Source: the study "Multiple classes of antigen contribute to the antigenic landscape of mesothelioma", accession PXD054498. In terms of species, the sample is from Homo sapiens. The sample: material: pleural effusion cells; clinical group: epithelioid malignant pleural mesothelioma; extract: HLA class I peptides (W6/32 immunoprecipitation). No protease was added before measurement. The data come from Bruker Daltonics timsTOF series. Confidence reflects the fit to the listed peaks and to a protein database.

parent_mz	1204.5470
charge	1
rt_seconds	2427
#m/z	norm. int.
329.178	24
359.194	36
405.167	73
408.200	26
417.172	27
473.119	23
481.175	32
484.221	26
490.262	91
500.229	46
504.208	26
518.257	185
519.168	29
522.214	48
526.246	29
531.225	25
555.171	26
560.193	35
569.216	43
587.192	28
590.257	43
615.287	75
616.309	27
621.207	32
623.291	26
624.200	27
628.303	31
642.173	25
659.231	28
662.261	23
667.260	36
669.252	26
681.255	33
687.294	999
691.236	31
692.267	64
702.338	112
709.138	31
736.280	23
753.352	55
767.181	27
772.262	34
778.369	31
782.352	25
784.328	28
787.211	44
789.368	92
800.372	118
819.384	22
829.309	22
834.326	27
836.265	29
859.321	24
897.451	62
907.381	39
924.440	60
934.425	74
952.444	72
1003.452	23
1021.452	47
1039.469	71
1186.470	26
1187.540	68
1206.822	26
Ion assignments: 590.257 is y5, 687.294 is y6, 800.372 is y7, 405.167 is b4, 518.257 is b5, 702.338 is b7, 789.368 is b8, 952.444 is b9, 1039.469 is b10, 782.352 is y7-18, 934.425 is b9-18, 1021.452 is b10-18, 490.262 is a5, 924.440 is a9, 1187.540 is p-17, 522.214 is internal-PSSYS
Proposed sequence: PGSYLPSSYSF
Reliability: confident
Modified residues: none
Molecular formula: C57H77N11O18
Calculated mass: 1203.5448 Da
Precursor mass error: -4.2 ppm
Explained intensity: 59%
Cleavages seen: 7 of 10
Source protein: Zinc finger protein 609 (ZNF609, O15014)
Residues: 1256-1266
Taxon: Homo sapiens
Measured neutral mass: 1203.540 Da